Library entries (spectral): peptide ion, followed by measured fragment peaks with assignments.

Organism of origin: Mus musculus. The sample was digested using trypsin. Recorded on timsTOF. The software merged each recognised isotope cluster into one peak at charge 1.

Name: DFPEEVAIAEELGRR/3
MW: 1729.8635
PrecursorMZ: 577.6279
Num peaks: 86
120.058 3
120.081 51 imm. F
121.065 3
129.103 3
130.065 2
132.102 2
133.043 2
133.086 2
136.076 22
143.118 20 internal VA-CO
147.113 1
152.057 1
157.133 2 internal AI-CO
159.092 3
164.047 1
165.055 7
165.103 9
166.087 8
171.113 5 internal VA
172.076 2
173.129 3
175.087 5
175.119 6 y1+
182.082 8
185.129 2 internal AI
185.165 1
187.108 1
190.086 3
191.118 1
199.108 12 internal PE-CO
199.181 1
201.124 6 internal EV-CO
207.113 1
217.099 4
217.133 3 internal FP-CO
218.081 1
227.103 13 internal PE
229.119 1 internal EV
233.166 3
235.108 39 a2+
245.129 3 internal FP
249.124 2
261.159 4
263.103 5 b2+
279.171 3
288.135 1
291.080 1
298.139 1
300.155 2 internal EVA
308.106 3
315.688 2 y5++
324.132 2
340.187 1
345.145 2
348.192 4
356.146 7 internal PEE
358.214 1
427.222 1
438.179 1
455.216 2 internal PEEV
484.160 1
501.328 2 y4+
523.291 2
526.253 2 internal PEEVA
568.253 2
603.234 2
605.367 1
631.232 4
725.353 1
728.285 2
813.422 3 y7-NH3+
846.419 2
847.358 6
875.352 3
935.459 5
943.535 3 y8+
997.549 1 y9-NH3+
1014.570 7 y9+
1113.641 13 y10+
1161.553 2
1224.671 4 y11-H2O+
1242.682 37 y11+
1353.711 4 y12-H2O+
1371.725 38 y12+
1451.748 2 y13-NH3+
1468.777 100 y13+
Match confidence: almost certain, 99%